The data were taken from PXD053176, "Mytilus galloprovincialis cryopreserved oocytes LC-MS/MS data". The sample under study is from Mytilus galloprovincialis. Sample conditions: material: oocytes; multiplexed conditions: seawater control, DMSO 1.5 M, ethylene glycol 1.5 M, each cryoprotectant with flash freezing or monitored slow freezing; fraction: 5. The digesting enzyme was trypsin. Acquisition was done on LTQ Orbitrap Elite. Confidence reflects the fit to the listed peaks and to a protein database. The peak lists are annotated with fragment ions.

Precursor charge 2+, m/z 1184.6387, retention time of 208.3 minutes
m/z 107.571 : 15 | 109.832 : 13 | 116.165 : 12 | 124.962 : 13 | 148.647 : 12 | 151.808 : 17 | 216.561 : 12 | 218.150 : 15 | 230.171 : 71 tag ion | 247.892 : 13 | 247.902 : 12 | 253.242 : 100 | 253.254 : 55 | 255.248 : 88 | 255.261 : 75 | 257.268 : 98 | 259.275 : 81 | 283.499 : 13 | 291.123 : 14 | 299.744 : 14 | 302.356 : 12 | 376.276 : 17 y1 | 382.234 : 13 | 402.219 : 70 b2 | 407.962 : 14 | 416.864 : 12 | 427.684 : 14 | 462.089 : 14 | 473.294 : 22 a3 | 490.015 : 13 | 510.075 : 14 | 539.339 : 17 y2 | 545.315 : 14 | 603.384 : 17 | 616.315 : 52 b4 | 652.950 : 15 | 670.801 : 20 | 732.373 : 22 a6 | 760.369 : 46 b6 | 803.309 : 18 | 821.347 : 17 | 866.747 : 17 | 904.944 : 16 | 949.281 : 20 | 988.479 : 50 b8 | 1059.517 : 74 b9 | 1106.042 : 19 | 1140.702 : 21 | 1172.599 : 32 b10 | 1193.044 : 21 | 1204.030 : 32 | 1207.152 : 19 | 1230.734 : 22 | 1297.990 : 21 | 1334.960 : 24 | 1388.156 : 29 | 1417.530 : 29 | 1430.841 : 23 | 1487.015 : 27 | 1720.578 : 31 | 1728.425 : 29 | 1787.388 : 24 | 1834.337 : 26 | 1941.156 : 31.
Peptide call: [TMT6plex]-GDVDGSIDAILNTLDTYK[TMT6plex]
Estimated confidence: low, 45%
Alternatives: [TMT6plex]-GDVDGSLDAILNTLDTYK[TMT6plex] - low, 45%
The sequence fits with Ile and with Leu.
Neutral mass: 2367.263 Da